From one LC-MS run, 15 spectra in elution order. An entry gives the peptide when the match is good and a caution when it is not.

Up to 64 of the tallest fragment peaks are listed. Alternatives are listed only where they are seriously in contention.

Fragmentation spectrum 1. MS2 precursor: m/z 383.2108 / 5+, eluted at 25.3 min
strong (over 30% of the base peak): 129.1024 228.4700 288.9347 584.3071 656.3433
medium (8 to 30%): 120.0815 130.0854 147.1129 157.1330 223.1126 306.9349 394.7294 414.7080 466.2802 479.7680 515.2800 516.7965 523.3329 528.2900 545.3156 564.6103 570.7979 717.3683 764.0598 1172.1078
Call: QRVSGQVQALQNHYRK - 90%
Share of listed intensity explained: 42%
Bonds covered: 7 of 15
Observed mass: 1911.018 Da
Labelled peaks: 147.1129 -> y1, 466.2802 -> y3, 717.3683 -> y5, 479.7680 -> y7^2, 515.2800 -> y8^2, 528.2900 -> b5, 656.3433 -> b6, 129.1024 -> y1-18, 130.0854 -> y1-17, 414.7080 -> y6-17^2, 570.7979 -> y9-17^2

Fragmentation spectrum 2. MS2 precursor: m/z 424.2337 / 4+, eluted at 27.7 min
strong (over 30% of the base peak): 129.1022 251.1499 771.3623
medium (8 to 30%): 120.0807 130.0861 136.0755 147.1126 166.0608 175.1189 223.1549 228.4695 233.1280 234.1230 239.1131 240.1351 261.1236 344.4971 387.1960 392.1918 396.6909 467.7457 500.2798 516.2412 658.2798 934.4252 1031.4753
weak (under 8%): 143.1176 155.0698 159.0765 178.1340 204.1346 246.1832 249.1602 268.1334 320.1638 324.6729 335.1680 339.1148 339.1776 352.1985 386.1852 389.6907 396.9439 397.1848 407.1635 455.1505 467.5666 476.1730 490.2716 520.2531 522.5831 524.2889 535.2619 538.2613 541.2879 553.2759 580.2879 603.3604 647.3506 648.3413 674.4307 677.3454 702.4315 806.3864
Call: RTELFLKEHDHLR - 90%
Share of listed intensity explained: 12%
Bonds covered: 7 of 12
Observed mass: 1692.906 Da
Labelled peaks: 175.1189 -> y1, 677.3454 -> y5, 339.1776 -> y5^2, 806.3864 -> y6, 467.7457 -> y7^2, 524.2889 -> y8^2, 387.1960 -> b3, 500.2798 -> b4, 647.3506 -> b5, 120.0807 -> immonium F

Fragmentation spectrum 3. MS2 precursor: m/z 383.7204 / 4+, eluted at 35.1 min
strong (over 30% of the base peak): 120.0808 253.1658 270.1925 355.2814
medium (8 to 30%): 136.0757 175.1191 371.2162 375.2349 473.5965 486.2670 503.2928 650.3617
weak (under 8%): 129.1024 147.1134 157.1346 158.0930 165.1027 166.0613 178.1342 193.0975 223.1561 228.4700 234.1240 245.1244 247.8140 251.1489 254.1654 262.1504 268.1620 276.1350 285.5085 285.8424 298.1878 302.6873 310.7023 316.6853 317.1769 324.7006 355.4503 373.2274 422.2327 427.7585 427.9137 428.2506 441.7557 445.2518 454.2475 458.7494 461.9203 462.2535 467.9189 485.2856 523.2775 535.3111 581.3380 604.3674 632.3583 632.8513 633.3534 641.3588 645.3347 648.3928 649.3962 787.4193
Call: LHQRLPHFQLSR - 99%
Share of listed intensity explained: 35%
Bonds covered: 10 of 11
Observed mass: 1530.852 Da
Labelled peaks: 175.1191 -> y1, 262.1504 -> y2, 375.2349 -> y3, 503.2928 -> y4, 650.3617 -> y5, 787.4193 -> y6, 641.3588 -> y10^2, 427.9137 -> y10^3, 473.5965 -> y11^3, 355.4503 -> y11^4, 251.1489 -> b2, 535.3111 -> b4, 268.1620 -> b4^2, 648.3928 -> b5, 324.7006 -> b5^2, 373.2274 -> b6^2, 441.7557 -> b7^2, 158.0930 -> y1-17, 245.1244 -> y2-17, 485.2856 -> y4-18, 486.2670 -> y4-17, 632.8513 -> y10-17^2, 223.1561 -> a2, 120.0808 -> immonium F, 633.3534 -> y10-17^2+i

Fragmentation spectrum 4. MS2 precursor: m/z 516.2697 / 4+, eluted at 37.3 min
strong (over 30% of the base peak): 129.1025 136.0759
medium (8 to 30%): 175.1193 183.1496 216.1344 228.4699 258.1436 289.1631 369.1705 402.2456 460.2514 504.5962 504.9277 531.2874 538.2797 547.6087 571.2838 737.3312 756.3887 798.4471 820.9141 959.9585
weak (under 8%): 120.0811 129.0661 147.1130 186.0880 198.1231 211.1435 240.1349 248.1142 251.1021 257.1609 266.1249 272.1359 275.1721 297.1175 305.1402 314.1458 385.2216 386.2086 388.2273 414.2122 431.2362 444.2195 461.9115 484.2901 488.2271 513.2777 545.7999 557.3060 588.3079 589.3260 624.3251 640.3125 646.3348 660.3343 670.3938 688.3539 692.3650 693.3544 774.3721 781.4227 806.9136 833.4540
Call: LSRAELYKEPTNEELNR - 99%
Share of listed intensity explained: 32%
Bonds covered: 10 of 16
Observed mass: 2061.050 Da
Labelled peaks: 175.1193 -> y1, 289.1631 -> y2, 402.2456 -> y3, 531.2874 -> y4, 660.3343 -> y5, 774.3721 -> y6, 557.3060 -> b5, 670.3938 -> b6, 833.4540 -> b7, 545.7999 -> b9^2, 272.1359 -> y2-17, 385.2216 -> y3-17, 513.2777 -> y4-18, 693.3544 -> b12-17^2, 444.2195 -> int SRAE, 136.0759 -> immonium Y

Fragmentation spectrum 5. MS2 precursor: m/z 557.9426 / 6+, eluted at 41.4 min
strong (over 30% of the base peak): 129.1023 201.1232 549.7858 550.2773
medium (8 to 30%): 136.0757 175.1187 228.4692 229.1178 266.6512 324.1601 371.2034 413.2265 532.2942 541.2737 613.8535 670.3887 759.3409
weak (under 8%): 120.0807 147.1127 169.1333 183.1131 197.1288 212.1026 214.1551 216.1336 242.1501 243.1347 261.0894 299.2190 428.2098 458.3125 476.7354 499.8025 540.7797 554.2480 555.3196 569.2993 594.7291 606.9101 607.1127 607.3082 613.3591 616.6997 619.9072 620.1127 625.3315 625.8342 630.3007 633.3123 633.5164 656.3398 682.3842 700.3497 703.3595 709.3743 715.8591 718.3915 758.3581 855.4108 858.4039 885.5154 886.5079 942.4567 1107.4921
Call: CTSKSPSTHKDLM[+15.9949]ENCIPNNQLSKPDALVR - 60%
Observed mass: 3341.612 Da
Labelled peaks: 175.1187 -> y1, 458.3125 -> y4, 670.3887 -> y6, 885.5154 -> y8, 499.8025 -> y9^2, 555.3196 -> y5-18

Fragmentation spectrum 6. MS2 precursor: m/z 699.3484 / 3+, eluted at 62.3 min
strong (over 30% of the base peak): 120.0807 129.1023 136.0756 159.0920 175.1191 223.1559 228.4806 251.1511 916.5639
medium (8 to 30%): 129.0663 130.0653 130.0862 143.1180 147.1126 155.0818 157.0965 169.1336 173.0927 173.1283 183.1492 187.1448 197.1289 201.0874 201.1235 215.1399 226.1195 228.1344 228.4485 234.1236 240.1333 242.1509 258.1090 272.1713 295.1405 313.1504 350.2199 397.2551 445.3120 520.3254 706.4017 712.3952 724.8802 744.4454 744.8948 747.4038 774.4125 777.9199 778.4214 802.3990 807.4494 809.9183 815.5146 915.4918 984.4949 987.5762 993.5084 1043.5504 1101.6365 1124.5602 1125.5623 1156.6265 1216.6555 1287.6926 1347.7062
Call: AENFWTGDTSSDQLVLGKK - 90%
Share of listed intensity explained: 29%
Bonds covered: 6 of 18
Observed mass: 2095.023 Da
Labelled peaks: 147.1126 -> y1, 445.3120 -> y4, 223.1559 -> y4^2, 987.5762 -> y9, 1347.7062 -> y13, 724.8802 -> y14^2, 201.0874 -> b2, 129.1023 -> y1-18, 130.0862 -> y1-17, 173.0927 -> a2, 120.0807 -> immonium F, 159.0920 -> immonium W

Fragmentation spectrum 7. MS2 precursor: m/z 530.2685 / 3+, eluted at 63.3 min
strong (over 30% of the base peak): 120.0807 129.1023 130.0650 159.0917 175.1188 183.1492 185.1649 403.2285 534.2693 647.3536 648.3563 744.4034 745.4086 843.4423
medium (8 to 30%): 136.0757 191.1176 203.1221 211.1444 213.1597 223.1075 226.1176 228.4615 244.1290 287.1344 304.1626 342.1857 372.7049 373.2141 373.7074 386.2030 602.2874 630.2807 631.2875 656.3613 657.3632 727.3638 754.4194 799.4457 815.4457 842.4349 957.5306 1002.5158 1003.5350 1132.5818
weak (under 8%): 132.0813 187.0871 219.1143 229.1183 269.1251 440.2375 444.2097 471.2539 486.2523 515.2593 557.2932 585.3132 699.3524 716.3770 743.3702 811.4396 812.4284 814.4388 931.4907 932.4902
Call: AFSYYSAFVLHQR - 90%
Share of listed intensity explained: 12%
Bonds covered: 5 of 12
Observed mass: 1587.784 Da
Labelled peaks: 175.1188 -> y1, 440.2375 -> y3, 799.4457 -> y6, 957.5306 -> y8, 219.1143 -> b2, 191.1176 -> a2, 120.0807 -> immonium F, 136.0757 -> immonium Y

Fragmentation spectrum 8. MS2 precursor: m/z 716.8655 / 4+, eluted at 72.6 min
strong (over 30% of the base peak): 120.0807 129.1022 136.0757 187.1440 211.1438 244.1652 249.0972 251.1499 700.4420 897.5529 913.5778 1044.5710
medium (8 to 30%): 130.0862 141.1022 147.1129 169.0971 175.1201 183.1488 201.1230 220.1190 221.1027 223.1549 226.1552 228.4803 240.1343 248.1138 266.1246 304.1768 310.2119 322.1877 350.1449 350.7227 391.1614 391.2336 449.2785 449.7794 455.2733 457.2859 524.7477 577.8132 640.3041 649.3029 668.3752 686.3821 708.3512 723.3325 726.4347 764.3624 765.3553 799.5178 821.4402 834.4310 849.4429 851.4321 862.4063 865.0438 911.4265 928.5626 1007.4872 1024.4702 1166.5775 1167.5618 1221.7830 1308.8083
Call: QHTTTNVFHFTFMSEKEVPLVFPK - 90%
Share of listed intensity explained: 41%
Bonds covered: 5 of 23
Observed mass: 2863.433 Da
Labelled peaks: 147.1129 -> y1, 244.1652 -> y2, 391.2336 -> y3, 700.4420 -> y6, 350.7227 -> y6^2, 266.1246 -> b2, 129.1022 -> y1-18, 130.0862 -> y1-17, 226.1552 -> y2-18, 248.1138 -> b2-18, 249.0972 -> b2-17, 350.1449 -> b3-17, 764.3624 -> b7-18, 765.3553 -> b7-17, 524.7477 -> b9-18^2, 649.3029 -> b11-17^2, 1024.4702 -> b17-18^2, 310.2119 -> int VPL, 120.0807 -> immonium F
Another precursor seems to contribute: VRTDITYPAGFM[+15.9949]DVISIDKTGENFR, 4+, precursor 716.11. Ions: 175.1201 -> y1, 322.1877 -> y2, 686.3821 -> b6, 849.4429 -> b7, 851.4321 -> y7, 1166.5775 -> y10

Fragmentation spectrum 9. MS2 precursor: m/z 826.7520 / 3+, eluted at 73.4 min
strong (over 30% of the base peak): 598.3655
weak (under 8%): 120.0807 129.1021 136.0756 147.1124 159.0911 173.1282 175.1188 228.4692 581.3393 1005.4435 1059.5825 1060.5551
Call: YHPTAGSYQLQFALQQLEQQK - 60%
Observed mass: 2477.234 Da
Labelled peaks: 147.1124 -> y1, 1005.4435 -> b9, 129.1021 -> y1-18, 120.0807 -> immonium F, 136.0756 -> immonium Y

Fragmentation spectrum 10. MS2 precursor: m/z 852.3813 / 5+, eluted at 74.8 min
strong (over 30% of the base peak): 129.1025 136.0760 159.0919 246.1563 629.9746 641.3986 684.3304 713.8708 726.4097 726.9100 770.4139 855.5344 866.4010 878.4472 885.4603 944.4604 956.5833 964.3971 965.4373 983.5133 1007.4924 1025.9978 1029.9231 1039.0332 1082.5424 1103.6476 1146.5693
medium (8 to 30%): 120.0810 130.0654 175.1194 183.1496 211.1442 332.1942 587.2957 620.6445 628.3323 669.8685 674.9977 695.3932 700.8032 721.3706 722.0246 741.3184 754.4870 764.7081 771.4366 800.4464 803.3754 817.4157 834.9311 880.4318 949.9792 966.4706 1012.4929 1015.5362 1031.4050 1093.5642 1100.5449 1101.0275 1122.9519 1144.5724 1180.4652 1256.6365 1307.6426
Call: SSTHGEAAAETDSRPADEDMWDETELGLYKVNEYVDAR - 90%
Share of listed intensity explained: 36%
Bonds covered: 15 of 37
Observed mass: 4256.870 Da
Labelled peaks: 175.1194 -> y1, 246.1563 -> y2, 866.4010 -> y7, 1093.5642 -> y9, 1256.6365 -> y10, 713.8708 -> y12^2, 770.4139 -> y13^2, 834.9311 -> y14^2, 885.4603 -> y15^2, 949.9792 -> y16^2, 1007.4924 -> y17^2, 1100.5449 -> y18^2, 741.3184 -> b8, 700.8032 -> b14^2, 964.3971 -> b19^2, 1029.9231 -> b20^2, 1122.9519 -> b21^2, 1180.4652 -> b22^2, 136.0760 -> immonium Y, 159.0919 -> immonium W
Another precursor seems to contribute: KQEIEKPVAVSELFTTLPIVQGK, 3+, precursor 852.15. Ions: 332.1942 -> y3, 628.3323 -> b5, 641.3986 -> y6, 754.4870 -> y7, 855.5344 -> y8, 956.5833 -> y9, 1103.6476 -> y10

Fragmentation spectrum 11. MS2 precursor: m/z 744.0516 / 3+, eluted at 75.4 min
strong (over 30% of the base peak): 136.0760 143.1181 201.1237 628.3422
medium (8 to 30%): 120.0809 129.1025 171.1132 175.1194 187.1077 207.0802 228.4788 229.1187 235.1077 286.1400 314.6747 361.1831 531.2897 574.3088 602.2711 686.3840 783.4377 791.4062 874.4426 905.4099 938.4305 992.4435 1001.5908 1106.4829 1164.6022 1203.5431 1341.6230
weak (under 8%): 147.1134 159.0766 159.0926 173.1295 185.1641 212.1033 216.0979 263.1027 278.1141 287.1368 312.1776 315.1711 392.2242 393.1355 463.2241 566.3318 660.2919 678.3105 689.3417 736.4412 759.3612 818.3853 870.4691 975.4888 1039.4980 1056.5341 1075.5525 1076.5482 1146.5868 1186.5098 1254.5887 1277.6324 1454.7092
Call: DFEIKMPTLVGESPPSQAVGK - 90%
Share of listed intensity explained: 18%
Bonds covered: 7 of 20
Observed mass: 2229.133 Da
Labelled peaks: 147.1134 -> y1, 686.3840 -> y7, 783.4377 -> y8, 392.2242 -> y8^2, 870.4691 -> y9, 1056.5341 -> y11, 263.1027 -> b2, 1075.5525 -> b9, 129.1025 -> y1-18, 187.1077 -> y2-17, 1039.4980 -> y11-17, 235.1077 -> a2, 120.0809 -> immonium F, 1076.5482 -> b9+i
Another precursor seems to contribute: GLDVEDVKFVINYDYPNSSEDYVHR, 4+, precursor 744.10. Ions: 171.1132 -> b2, 175.1194 -> y1, 286.1400 -> b3, 312.1776 -> y2, 574.3088 -> y4, 689.3417 -> y5, 818.3853 -> y6, 905.4099 -> y7, 992.4435 -> y8, 1106.4829 -> y9, 1203.5431 -> y10

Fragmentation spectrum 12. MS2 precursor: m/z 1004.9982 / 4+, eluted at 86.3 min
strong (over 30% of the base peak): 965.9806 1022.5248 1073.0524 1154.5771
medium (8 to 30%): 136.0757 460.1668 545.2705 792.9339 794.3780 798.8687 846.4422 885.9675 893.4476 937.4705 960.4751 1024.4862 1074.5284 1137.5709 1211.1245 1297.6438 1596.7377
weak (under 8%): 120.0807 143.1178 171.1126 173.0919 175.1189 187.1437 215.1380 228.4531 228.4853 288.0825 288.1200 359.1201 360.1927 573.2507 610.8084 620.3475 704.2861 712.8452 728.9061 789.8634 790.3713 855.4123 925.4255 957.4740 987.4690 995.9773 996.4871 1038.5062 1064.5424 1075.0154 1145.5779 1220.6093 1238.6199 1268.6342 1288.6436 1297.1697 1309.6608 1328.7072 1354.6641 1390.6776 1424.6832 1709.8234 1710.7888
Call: VASGNDHLVMLTADGDLYTLGCGEQGQLGRVPELFANR - 99%
Share of listed intensity explained: 84%
Bonds covered: 21 of 37
Observed mass: 4015.964 Da
Labelled peaks: 175.1189 -> y1, 620.3475 -> y5, 846.4422 -> y7, 728.9061 -> y13^2, 792.9339 -> y14^2, 885.9675 -> y16^2, 937.4705 -> y17^2, 965.9806 -> y18^2, 1022.5248 -> y19^2, 1073.0524 -> y20^2, 1154.5771 -> y21^2, 1211.1245 -> y22^2, 1268.6342 -> y23^2, 1354.6641 -> y25^2, 171.1126 -> b2, 794.3780 -> b8, 893.4476 -> b9, 1024.4862 -> b10, 1137.5709 -> b11, 1238.6199 -> b12, 1309.6608 -> b13, 1424.6832 -> b14, 712.8452 -> b14^2, 1596.7377 -> b16, 798.8687 -> b16^2, 1709.8234 -> b17, 855.4123 -> b17^2, 987.4690 -> b19^2, 957.4740 -> y18-17^2, 1064.5424 -> y20-17^2, 1145.5779 -> y21-18^2, 1288.6436 -> y24-17^2, 1220.6093 -> b12-18, 610.8084 -> b12-18^2, 789.8634 -> b16-18^2, 143.1178 -> a2, 996.4871 -> a10, 173.0919 -> int TA, 187.1437 -> int LT-28, 215.1380 -> int LT, 288.0825 -> int DGD, 288.1200 -> int TAD, 359.1201 -> int ADGD, 120.0807 -> immonium F, 136.0757 -> immonium Y, 790.3713 -> b16-18^2+i

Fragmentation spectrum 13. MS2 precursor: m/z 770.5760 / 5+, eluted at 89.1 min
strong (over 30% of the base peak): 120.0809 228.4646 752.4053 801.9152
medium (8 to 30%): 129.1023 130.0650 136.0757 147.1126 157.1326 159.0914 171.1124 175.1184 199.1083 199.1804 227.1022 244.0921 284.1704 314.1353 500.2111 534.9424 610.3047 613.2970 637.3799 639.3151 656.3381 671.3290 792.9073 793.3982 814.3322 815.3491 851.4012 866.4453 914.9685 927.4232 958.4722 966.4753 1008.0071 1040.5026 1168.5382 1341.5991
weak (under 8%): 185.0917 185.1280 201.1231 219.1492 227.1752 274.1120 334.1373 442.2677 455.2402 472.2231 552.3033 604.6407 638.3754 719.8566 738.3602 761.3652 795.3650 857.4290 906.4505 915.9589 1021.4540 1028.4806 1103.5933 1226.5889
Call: ALGDLWSYDFFSGEFVVSPEPDTSVHTLDPQKHK - 90%
Share of listed intensity explained: 66%
Bonds covered: 15 of 33
Observed mass: 3847.844 Da
Labelled peaks: 147.1126 -> y1, 284.1704 -> y2, 637.3799 -> y5, 752.4053 -> y6, 1103.5933 -> y9, 552.3033 -> y9^2, 801.9152 -> y14^2, 534.9424 -> y14^3, 866.4453 -> y15^2, 914.9685 -> y16^2, 610.3047 -> y16^3, 958.4722 -> y17^2, 639.3151 -> y17^3, 1008.0071 -> y18^2, 185.1280 -> b2, 656.3381 -> b6, 906.4505 -> b8, 1021.4540 -> b9, 1168.5382 -> b10, 129.1023 -> y1-18, 792.9073 -> y14-18^2, 793.3982 -> y14-17^2, 857.4290 -> y15-18^2, 157.1326 -> a2, 171.1124 -> int LG, 185.0917 -> int SP, 199.1083 -> int PE-28, 227.1022 -> int PE, 314.1353 -> int SPE, 334.1373 -> int GEF, 120.0809 -> immonium F, 136.0757 -> immonium Y, 159.0914 -> immonium W

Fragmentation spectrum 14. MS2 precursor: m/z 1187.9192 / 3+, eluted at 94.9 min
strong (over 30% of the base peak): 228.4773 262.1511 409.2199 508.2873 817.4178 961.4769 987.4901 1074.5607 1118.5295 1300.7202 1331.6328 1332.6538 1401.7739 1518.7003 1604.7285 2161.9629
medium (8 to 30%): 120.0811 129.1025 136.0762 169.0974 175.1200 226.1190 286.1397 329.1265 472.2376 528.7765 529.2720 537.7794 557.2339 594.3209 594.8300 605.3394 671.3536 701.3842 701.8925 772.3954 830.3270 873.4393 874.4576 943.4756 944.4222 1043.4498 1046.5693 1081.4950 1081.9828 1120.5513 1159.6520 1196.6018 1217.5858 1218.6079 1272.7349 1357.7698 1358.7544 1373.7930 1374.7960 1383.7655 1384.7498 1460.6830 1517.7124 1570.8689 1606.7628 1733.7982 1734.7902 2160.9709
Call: RLSFTPDGSLLLTPAGCVESGENVMNTTYVFSR - 99%
Share of listed intensity explained: 76%
Bonds covered: 23 of 32
Observed mass: 3560.736 Da
Labelled peaks: 175.1200 -> y1, 262.1511 -> y2, 409.2199 -> y3, 508.2873 -> y4, 671.3536 -> y5, 772.3954 -> y6, 873.4393 -> y7, 987.4901 -> y8, 1118.5295 -> y9, 1217.5858 -> y10, 1331.6328 -> y11, 1460.6830 -> y12, 1517.7124 -> y13, 1604.7285 -> y14, 1733.7982 -> y15, 2160.9709 -> y20, 605.3394 -> b5, 817.4178 -> b7, 874.4576 -> b8, 961.4769 -> b9, 1074.5607 -> b10, 537.7794 -> b10^2, 594.3209 -> b11^2, 1300.7202 -> b12, 1401.7739 -> b13, 701.3842 -> b13^2, 943.4756 -> b9-18, 472.2376 -> b9-18^2, 528.7765 -> b10-18^2, 529.2720 -> b10-17^2, 1383.7655 -> b13-18, 1384.7498 -> b13-17, 1518.7003 -> b29-18^2, 1046.5693 -> a10, 1272.7349 -> a12, 169.0974 -> int PA, 226.1190 -> int PAG, 329.1265 -> int PAGC, 120.0811 -> immonium F, 136.0762 -> immonium Y, 701.8925 -> b13^2+i, 1734.7902 -> y15+i, 2161.9629 -> y20+i

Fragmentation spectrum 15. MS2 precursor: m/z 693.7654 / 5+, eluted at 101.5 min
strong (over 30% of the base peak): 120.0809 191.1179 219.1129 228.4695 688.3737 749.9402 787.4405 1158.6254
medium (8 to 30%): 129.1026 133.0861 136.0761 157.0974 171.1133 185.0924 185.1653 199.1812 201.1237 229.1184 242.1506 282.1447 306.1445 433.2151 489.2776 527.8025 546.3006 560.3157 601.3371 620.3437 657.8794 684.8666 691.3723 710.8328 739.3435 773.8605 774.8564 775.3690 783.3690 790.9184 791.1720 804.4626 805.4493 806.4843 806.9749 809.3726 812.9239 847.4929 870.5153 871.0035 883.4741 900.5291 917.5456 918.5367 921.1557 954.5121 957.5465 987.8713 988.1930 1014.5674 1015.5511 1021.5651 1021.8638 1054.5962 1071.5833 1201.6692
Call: AFSPTTVNTGRGMEFEGAIIALFHLLATRTDK - 90%
Share of listed intensity explained: 51%
Bonds covered: 14 of 31
Observed mass: 3463.791 Da
Labelled peaks: 620.3437 -> y5, 691.3723 -> y6, 804.4626 -> y7, 917.5456 -> y8, 1054.5962 -> y9, 527.8025 -> y9^2, 1201.6692 -> y10, 601.3371 -> y10^2, 657.8794 -> y11^2, 749.9402 -> y13^2, 806.4843 -> y14^2, 870.5153 -> y16^2, 921.1557 -> y25^3, 987.8713 -> y27^3, 219.1129 -> b2, 306.1445 -> b3, 129.1026 -> y1-18, 787.4405 -> y7-17, 191.1179 -> a2, 157.0974 -> int SP-28, 185.0924 -> int SP, 201.1237 -> int TV, 242.1506 -> int GAI, 120.0809 -> immonium F

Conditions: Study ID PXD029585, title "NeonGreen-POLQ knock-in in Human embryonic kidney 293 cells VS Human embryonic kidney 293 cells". Sampled organism(s): Homo sapiens. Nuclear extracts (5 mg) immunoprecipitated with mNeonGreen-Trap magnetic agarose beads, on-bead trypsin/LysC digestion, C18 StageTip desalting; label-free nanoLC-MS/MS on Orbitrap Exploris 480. Experimental condition: strain: HEK-293T; material: nuclear extract; extract: mNeonGreen-Trap immunoprecipitation. For digestion, trypsin was used. MS2 spectra: HCD, acquired on Orbitrap Exploris 480.